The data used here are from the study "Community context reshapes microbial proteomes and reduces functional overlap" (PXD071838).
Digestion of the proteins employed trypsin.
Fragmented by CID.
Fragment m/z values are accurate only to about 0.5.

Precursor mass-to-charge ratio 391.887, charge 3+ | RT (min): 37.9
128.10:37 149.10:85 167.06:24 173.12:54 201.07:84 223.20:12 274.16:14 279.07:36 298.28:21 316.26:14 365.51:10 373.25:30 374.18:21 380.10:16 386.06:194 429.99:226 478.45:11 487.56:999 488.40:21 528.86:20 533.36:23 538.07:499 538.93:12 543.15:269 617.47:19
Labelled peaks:
ion	m/z
y(6)++	373.25
y(7)++	429.99
y(8)++	487.56
y(9)++	538.07
b(2)	201.07
b(5)++	279.07
y(9)-H2O++	528.86
b(3)-H2O	298.28
a(2)	173.12
prec-H2O+++	386.06
Match: VTDIKDDLVR, almost certain, 99%
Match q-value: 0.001 | Protein match: Isoleucine--tRNA ligase (ileS, A0A1M6B3W7) | Taxon: Butyrivibrio fibrisolvens | Measured neutral mass: 1172.639 Da | Stretches of unproven order: D6-R10